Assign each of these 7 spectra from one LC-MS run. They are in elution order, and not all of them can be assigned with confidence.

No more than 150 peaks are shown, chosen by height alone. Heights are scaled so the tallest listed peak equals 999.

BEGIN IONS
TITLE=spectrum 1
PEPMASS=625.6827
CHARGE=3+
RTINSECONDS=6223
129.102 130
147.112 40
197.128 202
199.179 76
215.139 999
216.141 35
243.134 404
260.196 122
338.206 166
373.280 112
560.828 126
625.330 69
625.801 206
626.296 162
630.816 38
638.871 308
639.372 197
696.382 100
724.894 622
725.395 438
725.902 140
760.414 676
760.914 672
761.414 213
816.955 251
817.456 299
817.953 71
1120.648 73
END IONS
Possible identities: {"EIIAGN[+0.9840]GVGPNKDHVLLK": "98%"}
PTMs: deamidation on N6
Chemical formula: C83H139N23O26
Organism: Pseudomonas putida
Ions assigned:
215.139 → a2
760.414 → y15^2
760.914 → y15^2 13C
724.894 → y14^2
725.395 → y14^2 13C
243.134 → b2
638.871 → y12^2
817.456 → y16^2 13C
816.955 → y16^2
761.414 → y15^2 13C2
639.372 → y12^2 13C
338.206 → b3-H2O
725.902 → y14^2 13C2
129.102 → y1-H2O
560.828 → y10^2
260.196 → y2
373.280 → y3
696.382 → y13^2
1120.648 → y10
817.953 → y16^2 13C2
147.112 → y1
216.141 → a2 13C

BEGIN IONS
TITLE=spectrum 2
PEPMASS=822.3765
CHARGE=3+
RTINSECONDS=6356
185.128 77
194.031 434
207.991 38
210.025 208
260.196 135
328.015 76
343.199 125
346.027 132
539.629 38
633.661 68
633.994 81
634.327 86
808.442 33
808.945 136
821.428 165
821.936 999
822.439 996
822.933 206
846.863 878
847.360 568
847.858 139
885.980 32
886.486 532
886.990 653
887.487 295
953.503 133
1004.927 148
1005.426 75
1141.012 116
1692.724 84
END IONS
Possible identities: {"AITGINAMPPKGTC[+57.0215]ADC[+57.0215]SDEDLK selected as M+1": "35%", "AITGLNAMPPKGTC[+57.0215]ADC[+57.0215]SDEDLK selected as M+1": "15%", "AITGINAMPPKGTC[+57.0215]ADC[+57.0215]SDDELK selected as M+1": "10%"}
Ions assigned, taking the likeliest candidate:
846.863 → y15^2
847.360 → y15^2 13C
1004.927 → y18^2
847.858 → y15^2 13C2
260.196 → y2
343.199 → b4
1692.724 → y15
185.128 → b2
1005.426 → y18^2 13C

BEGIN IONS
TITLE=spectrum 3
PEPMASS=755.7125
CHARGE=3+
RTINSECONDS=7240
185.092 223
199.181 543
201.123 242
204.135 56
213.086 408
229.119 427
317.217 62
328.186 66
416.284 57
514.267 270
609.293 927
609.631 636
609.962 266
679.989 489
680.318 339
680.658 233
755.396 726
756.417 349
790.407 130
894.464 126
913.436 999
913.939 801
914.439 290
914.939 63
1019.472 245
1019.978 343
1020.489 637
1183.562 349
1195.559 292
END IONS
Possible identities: {"LLPDPTNC[+57.0215]QVEC[+57.0215]HNAVVLGK selected as M+1": "90%"}
PTMs: carbamidomethylation on C8 and carbamidomethylation on C12
Chemical formula: C96H158N28O31S2
Organism: Pseudomonas putida
Ions assigned:
913.436 → y16^2
913.939 → y16^2 13C
1020.489 → y18^2 13C2
199.181 → a2
679.989 → y18^3
1019.978 → y18^2 13C
680.318 → y18^3 13C
914.439 → y16^2 13C2
1019.472 → y18^2
680.658 → y18^3 13C2
914.939 → y16^2 13C3
317.217 → y3
416.284 → y4
204.135 → y2

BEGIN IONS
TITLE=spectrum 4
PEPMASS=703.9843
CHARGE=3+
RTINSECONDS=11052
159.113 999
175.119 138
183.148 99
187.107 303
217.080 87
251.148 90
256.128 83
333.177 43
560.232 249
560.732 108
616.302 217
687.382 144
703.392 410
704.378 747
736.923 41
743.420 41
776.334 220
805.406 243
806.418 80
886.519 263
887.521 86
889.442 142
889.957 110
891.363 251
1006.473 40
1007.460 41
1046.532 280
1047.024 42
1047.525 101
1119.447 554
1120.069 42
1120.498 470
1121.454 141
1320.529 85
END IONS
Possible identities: {"SVSAFSPISNPMDC[+57.0215]PWGEK selected as M+1": "90%"}
PTMs: carbamidomethylation on C14
Chemical formula: C92H137N23O30S2
Organism: Pseudomonas putida
Ions assigned:
159.113 → a2
1119.447 → y9
187.107 → b2
891.363 → y7
560.232 → y9^2
776.334 → y6
616.302 → y5
560.732 → y9^2 13C
1320.529 → y11
256.128 → b3-H2O
333.177 → y3

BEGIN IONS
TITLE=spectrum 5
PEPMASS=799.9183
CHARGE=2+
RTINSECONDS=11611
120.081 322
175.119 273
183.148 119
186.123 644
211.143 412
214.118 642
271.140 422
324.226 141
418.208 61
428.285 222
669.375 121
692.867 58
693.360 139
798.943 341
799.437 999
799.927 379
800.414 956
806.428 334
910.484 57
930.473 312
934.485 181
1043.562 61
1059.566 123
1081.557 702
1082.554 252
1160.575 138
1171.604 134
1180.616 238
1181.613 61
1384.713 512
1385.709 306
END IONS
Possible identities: {"NVGFVFQHYALFR selected as M+1": "99%"}
PTMs: none
Chemical formula: C78H108N20O17
Organism: Pseudomonas putida
Ions assigned:
1081.557 → y8
186.123 → a2
214.118 → b2
1384.713 → y11
271.140 → b3
806.428 → y6
120.081 → imm(F)
1385.709 → y11 13C
175.119 → y1
1082.554 → y8 13C
1180.616 → y9
934.485 → y7
669.375 → y5
1181.613 → y9 13C
418.208 → b4
692.867 → y11^2

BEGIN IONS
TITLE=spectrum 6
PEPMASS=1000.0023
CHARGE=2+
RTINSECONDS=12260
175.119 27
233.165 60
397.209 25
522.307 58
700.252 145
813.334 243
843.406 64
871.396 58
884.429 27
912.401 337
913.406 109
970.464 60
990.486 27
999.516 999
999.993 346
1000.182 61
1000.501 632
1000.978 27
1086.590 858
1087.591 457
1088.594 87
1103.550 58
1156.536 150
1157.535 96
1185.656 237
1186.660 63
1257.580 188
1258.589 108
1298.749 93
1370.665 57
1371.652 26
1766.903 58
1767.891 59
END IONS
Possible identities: {"MNDMAHLVPAALPDSIFR selected as M+1": "90%"}
PTMs: none
Chemical formula: C88H140N24O25S2
Ions assigned:
1086.590 → y10
1087.591 → y10 13C
912.401 → b8
813.334 → b7
1185.656 → y11
700.252 → b6
913.406 → b8 13C
1298.749 → y12
1088.594 → y10 13C2
1186.660 → y11 13C
522.307 → y4
990.486 → precursor-H2O^2
175.119 → y1
397.209 → int. ALPD

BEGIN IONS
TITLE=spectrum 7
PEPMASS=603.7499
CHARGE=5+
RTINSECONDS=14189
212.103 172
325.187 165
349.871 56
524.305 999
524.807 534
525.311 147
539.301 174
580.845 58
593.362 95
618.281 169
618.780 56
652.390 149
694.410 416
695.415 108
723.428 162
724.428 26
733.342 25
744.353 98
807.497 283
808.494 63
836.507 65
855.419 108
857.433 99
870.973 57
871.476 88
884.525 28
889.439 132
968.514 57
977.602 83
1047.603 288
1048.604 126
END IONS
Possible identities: {"DGKVESQLIDFKLPVAIIPNLAIHLNR selected as M+1": "70%", "DGKVESQLVDFKLPIAIIPNLAIHLNR selected as M+1": "10%", "DGKVESQLIDFKLPIAVIPNLAIHLNR selected as M+1": "5%"}
Ions assigned, taking the likeliest candidate:
524.305 → y9^2
524.807 → y9^2 13C
1047.603 → y9
539.301 → y4
212.103 → int. PN
325.187 → int. IPN
723.428 → y6
652.390 → y5
525.311 → y9^2 13C2
1048.604 → y9 13C
857.433 → b8
744.353 → b7
871.476 → b16^2 13C
836.507 → y7
580.845 → y10^2
870.973 → b16^2
349.871 → y9^3
724.428 → y6 13C

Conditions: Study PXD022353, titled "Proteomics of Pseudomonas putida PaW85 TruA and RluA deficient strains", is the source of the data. In terms of species, the sample is from Pseudomonas putida KT2440. Sample details: strain: PaW85 (KT2440 isogenic); material: whole cells; genotype: wild type; medium: M9 glucose + casamino acids; time: mid-log phase. Digestion: trypsin. Measured on LTQ Orbitrap XL.